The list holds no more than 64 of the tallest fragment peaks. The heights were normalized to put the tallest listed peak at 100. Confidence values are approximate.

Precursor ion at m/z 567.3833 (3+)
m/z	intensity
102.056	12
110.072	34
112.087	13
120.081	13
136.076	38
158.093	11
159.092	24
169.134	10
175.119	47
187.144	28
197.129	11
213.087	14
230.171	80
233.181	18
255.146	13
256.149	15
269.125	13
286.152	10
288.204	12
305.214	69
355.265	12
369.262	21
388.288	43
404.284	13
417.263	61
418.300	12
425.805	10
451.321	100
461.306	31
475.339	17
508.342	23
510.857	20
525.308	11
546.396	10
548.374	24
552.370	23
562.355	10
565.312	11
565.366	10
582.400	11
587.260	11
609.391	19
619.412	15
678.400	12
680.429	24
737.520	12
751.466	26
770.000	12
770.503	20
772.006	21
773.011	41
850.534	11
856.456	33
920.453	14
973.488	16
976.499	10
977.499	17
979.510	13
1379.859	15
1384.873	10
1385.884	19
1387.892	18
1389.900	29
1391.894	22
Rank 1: (tmtpro)-K(tmtpro)LVAATGK(tmtpro)
Confidence: 99%
Calculated monoisotopic mass: 1699.1178 Da
Precursor mass error: +6.0 ppm
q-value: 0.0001
Taxon: Mus musculus
Peak identities:
102.056	12	?
110.072	34	?
112.087	13	?
120.081	13	?
136.076	38	?
158.093	11	?
159.092	24	?
169.134	10	?
175.119	47	?
187.144	28	?
197.129	11	?
213.087	14	?
230.171	80	?
233.181	18	?
255.146	13	?
256.149	15	?
269.125	13	?
286.152	10	?
288.204	12	?
305.214	69	tag ion
355.265	12	?
369.262	21	b1++
388.288	43	?
404.284	13	?
417.263	61	?
418.300	12	?
425.805	10	b2++
451.321	100	y1
461.306	31	?
475.339	17	b3++
508.342	23	y2
510.857	20	b4++
525.308	11	?
546.396	10	?
548.374	24	?
552.370	23	?
562.355	10	?
565.312	11	?
565.366	10	?
582.400	11	?
587.260	11	?
609.391	19	y3
619.412	15	?
678.400	12	?
680.429	24	y4
737.520	12	b1
751.466	26	y5
770.000	12	?
770.503	20	?
772.006	21	?
773.011	41	?
850.534	11	y6
856.456	33	?
920.453	14	?
973.488	16	?
976.499	10	?
977.499	17	?
979.510	13	?
1379.859	15	?
1384.873	10	?
1385.884	19	?
1387.892	18	?
1389.900	29	?
1391.894	22	?

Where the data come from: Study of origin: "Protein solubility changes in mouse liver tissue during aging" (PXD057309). Taxonomy: Mus musculus. Conditions of this sample: run type: fraction series; material: liver; fraction: 15. Protease: trypsin. The peptide ions were fragmented by HCD; the mass spectrometer was Orbitrap Exploris 480.